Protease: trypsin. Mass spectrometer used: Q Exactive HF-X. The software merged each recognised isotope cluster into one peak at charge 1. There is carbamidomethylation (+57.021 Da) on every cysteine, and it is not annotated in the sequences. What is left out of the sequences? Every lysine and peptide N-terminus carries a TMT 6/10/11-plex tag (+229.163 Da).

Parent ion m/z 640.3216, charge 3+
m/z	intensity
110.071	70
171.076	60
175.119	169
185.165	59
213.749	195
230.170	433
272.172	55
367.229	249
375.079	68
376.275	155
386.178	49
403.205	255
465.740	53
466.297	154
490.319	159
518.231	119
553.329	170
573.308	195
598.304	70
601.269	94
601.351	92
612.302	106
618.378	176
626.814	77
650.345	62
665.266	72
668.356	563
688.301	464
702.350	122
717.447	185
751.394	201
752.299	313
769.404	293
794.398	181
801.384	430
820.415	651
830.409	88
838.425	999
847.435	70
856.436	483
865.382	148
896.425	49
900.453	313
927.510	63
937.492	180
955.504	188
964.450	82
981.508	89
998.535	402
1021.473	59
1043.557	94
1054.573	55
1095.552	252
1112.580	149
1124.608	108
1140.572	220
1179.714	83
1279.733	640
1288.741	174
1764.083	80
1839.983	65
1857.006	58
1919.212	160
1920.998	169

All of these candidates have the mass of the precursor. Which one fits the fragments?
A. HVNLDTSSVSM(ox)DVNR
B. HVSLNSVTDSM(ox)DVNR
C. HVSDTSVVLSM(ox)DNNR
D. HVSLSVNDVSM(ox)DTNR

Best fit: C

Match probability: 99%
Annotation:
175.119: y1+
403.205: y3+
518.231: y4+
665.266: y5+
752.299: y6+
865.382: y7+
964.450: y8+
367.229: b1+
466.297: b2+
553.329: b3+
668.356: b4+
769.404: b5+
856.436: b6+
955.504: b7+
1054.573: b8+
386.178: y3-NH3+
601.269: y5-CH4SO+
688.301: y6-CH4SO+
801.384: y7-CH4SO+
900.453: y8-CH4SO+
650.345: b4-H2O+
751.394: b5-H2O+
838.425: b6-H2O+
937.492: b7-H2O+
927.510: a7+
110.071: immonium H
230.170: tag ion